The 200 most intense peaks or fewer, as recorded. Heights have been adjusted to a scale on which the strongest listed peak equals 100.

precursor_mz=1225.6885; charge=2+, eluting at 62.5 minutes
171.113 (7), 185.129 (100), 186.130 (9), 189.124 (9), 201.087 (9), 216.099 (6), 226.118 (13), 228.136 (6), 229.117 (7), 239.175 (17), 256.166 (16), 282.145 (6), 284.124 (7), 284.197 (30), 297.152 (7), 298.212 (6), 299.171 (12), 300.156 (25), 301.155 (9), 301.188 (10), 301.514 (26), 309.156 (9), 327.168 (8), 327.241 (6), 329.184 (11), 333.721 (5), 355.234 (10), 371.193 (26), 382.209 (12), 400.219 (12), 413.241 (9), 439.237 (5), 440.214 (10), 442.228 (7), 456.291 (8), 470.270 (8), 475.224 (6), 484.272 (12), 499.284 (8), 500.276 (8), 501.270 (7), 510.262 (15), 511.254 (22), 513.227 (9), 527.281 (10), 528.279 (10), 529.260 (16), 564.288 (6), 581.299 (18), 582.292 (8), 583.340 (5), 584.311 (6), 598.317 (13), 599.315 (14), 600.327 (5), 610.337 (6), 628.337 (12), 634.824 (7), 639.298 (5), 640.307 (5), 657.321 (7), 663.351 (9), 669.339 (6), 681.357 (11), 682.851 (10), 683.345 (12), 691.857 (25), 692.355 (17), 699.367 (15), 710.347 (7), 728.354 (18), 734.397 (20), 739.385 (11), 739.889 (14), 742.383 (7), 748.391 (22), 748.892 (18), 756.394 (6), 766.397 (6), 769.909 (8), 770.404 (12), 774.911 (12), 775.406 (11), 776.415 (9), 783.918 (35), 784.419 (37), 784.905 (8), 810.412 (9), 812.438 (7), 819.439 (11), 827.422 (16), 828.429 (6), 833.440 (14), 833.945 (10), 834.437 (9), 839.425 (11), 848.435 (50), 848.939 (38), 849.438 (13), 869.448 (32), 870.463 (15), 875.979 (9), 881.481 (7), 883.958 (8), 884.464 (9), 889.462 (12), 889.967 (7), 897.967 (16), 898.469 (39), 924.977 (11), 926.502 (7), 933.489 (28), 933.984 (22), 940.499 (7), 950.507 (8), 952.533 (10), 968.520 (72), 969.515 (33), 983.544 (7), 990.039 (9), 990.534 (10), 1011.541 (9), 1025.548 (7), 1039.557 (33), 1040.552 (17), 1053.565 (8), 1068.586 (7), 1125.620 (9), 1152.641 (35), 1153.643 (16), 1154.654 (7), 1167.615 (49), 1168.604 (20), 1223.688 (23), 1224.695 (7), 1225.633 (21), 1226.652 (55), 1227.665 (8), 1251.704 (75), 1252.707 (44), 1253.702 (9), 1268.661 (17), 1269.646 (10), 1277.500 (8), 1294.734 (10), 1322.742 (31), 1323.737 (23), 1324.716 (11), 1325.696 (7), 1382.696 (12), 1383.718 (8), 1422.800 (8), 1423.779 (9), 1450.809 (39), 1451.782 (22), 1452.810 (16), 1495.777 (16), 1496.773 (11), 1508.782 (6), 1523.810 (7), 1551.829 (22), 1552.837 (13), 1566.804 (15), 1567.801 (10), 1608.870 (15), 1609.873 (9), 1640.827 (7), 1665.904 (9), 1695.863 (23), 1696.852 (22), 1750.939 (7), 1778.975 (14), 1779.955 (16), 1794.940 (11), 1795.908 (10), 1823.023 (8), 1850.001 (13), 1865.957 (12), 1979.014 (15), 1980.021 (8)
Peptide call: ALVPGATADRTVVAQTGGLAEVAIAV (very strong)
Chemical formula: C107H184N30O35
Calculated monoisotopic mass: 2449.3540 Da
Explained intensity: 31%
Bond coverage: 16 of 25
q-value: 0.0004
Neutral mass: 2449.362 Da
Marked peaks:
  171.113 y2-H2O
  185.129 b2
  186.130 b2 iso1
  189.124 y2
  216.099 internal-TGG
  226.118 internal-PGA
  228.136 internal-GGL
  256.166 internal-AIA
  282.145 internal-AEV-H2O
  284.197 b3
  299.171 internal-VAQ
  300.156 internal-AEV
  327.168 internal-PGAT
  329.184 internal-TGGL
  355.234 y4-H2O
  371.193 internal-GLAE
  400.219 internal-VAQT
  413.241 internal-LAEV
  456.291 internal-RTVV
  513.227 internal-PGATAD
  583.340 y6-H2O
  833.440 b18²⁺
  833.945 b18²⁺ iso1
  881.481 b19-NH3²⁺
  952.533 b10
  990.039 b21²⁺
  990.534 b21²⁺ iso1
  1039.557 b22²⁺
  1053.565 b11
  1152.641 b12
  1153.643 b12 iso1
  1154.654 b12 iso2
  1251.704 b13
  1252.707 b13 iso1
  1253.702 b13 iso2
  1322.742 b14
  1323.737 b14 iso1
  1422.800 a15
  1450.809 b15
  1551.829 b16
  1552.837 b16 iso1
  1608.870 b17
  1609.873 b17 iso1
  1665.904 b18
  1778.975 b19
  1823.023 y19-H2O
  1850.001 b20

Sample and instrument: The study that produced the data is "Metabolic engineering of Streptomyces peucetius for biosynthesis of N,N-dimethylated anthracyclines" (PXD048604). The sample was taken from Streptomyces peucetius subsp. caesius. Digestion enzyme: trypsin. Mass spectrometer: Q Exactive HF. Fragmentation method: HCD.